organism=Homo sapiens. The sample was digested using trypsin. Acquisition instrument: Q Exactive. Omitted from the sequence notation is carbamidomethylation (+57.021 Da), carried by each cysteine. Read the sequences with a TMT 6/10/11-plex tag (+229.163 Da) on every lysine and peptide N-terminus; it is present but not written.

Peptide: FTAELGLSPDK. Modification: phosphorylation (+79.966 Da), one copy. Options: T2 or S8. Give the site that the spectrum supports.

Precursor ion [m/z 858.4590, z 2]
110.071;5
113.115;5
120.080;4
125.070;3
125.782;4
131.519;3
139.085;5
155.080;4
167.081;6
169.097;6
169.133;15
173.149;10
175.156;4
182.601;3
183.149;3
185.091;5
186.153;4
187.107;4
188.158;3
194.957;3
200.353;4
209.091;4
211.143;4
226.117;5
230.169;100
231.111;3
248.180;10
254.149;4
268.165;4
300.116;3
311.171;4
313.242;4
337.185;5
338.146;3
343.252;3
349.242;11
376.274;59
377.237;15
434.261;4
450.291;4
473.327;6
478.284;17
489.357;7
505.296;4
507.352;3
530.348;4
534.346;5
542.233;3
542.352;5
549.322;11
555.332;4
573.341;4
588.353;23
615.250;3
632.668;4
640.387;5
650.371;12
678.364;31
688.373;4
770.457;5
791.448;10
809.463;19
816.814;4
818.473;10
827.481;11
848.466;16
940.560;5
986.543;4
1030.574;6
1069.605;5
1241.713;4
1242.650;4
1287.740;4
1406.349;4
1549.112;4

S8 is the modified position, so the peptide reads FTAELGLS(+79.97)PDK. There is a fit between b2+ at 478.284, b4+ at 678.364 and b6+ at 848.466 and S8, and none between b2+ at 478.284, b4+ at 678.364 and b6+ at 848.466 and T2.

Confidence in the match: 0.99
Fragment annotation:
intact tag: 230.169
y1+: 376.274
b4+: 678.364
y3+: 588.353
parent-H3PO4++: 809.463
b2+: 478.284
b6+: 848.466
b1+: 377.237
a4+: 650.371
a1+: 349.242
b3+: 549.322
y6-H3PO4+: 827.481
b5+: 791.448
b8-H3PO4+: 1030.574
y5-H3PO4+: 770.457
y7-H3PO4+: 940.560
y8-H3PO4+: 1069.605
imm(F): 120.080
a2+: 450.291
b10-H3PO4+: 1242.650